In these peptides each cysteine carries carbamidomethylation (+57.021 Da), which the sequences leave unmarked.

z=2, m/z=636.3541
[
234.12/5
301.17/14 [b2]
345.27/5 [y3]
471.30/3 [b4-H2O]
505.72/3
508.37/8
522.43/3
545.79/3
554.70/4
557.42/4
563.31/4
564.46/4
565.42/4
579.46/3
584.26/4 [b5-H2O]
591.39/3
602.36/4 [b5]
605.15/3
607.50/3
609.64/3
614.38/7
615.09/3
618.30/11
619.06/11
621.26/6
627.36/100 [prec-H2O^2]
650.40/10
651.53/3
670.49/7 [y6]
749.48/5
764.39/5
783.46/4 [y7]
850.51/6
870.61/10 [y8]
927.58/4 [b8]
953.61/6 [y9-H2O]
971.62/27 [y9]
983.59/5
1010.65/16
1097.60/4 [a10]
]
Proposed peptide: YHTSLPLDVVK
Match confidence: very high
PTMs: none; Calculated mass: 1270.6921 Da; Backbone bonds with an ion: 5 of 10; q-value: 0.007; Protein match: 5-amino-6-(5-phospho-D-ribitylamino)uracil phosphatase YitU (yitU, P70947); Location: 84-94; Taxon: Bacillus subtilis; Order taken from the database: Y1-H2, P6-D8, V9-K11

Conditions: Biological source: Bacillus subtilis subsp. subtilis str. 168. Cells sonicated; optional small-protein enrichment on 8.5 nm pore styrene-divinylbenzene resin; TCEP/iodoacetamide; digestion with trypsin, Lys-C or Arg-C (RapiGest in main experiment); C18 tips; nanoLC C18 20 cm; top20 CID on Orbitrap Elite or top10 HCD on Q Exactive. Recorded for this sample: strain: 168 trp+; material: cells; extract: trypsin digest; method: LTQ Orbitrap Elite, CID. The sample was digested using trypsin. The fragmentation method was CID. Low-resolution MS/MS; allow 0.5 m/z on fragment masses.